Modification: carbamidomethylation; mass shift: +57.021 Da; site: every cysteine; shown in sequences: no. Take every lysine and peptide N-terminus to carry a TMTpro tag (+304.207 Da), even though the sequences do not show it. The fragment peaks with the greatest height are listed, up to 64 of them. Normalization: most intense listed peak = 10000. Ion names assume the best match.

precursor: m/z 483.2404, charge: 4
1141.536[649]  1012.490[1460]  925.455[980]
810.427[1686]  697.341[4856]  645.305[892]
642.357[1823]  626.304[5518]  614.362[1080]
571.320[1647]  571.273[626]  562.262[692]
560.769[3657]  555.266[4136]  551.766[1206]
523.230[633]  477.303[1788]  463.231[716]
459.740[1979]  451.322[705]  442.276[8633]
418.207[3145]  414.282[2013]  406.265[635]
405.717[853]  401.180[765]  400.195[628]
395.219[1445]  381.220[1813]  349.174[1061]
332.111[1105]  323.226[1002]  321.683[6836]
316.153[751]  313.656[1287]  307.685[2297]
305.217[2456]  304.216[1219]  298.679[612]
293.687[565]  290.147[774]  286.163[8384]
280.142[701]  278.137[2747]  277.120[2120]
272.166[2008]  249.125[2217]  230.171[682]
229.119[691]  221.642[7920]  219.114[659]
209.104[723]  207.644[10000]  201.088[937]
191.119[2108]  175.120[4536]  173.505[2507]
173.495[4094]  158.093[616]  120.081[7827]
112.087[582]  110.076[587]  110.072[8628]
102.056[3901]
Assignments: y1+ +R (175.120), y2+ +D (290.147), y3+ +Q (418.207), y4+ +H (555.266), y4++ (278.137), y5+ +A (626.304), y5++ (313.656), y6+ +A (697.341), y6++ (349.174), y7+ +L (810.427), y7++ (405.717), y8+ +D (925.455), y8++ (463.231), y9+ +S (1012.490), y10+ +E (1141.536), y10++ (571.273), b1+ +H (442.276), b1++ (221.642), b2+ +E (571.320), b2++ (286.163), b3+ +A (642.357), b3++ (321.683), b4++ +F (395.219), b5++ +E (459.740), b7++ +SD (560.769), y1-NH3+ (158.093), y3-H2O+ (400.195), y3-NH3+ (401.180), y10-H2O++ (562.262), b7-H2O++ (551.766), a1+ (414.282), a3+ (614.362), internal AF-CO (191.119), internal EA (201.088), internal AH (209.104), internal AF (219.114), internal DL (229.119), internal FE-CO (249.125), internal FE (277.120), internal AAH (280.142), internal SDL (316.153), internal ESD (332.111), E immonium (102.056), H immonium (110.072), R-NH3 immonium (112.087), F immonium (120.081), whole tag (305.217)
Best match: HEAFESDLAAHQDR (confidence 99%)
Elemental formula: C76[13C]7H125N23[15N]2O28
Theoretical neutral mass: 1928.9301 Da
Error: +1.2 ppm
Bond coverage: 13 of 13
Measured neutral mass: 1928.932 Da

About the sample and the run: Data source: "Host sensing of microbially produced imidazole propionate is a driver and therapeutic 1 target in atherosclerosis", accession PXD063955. Source species: Mus musculus. Protein digestion was performed with trypsin. The mass spectrometer used was Orbitrap Fusion, with HCD as the fragmentation method.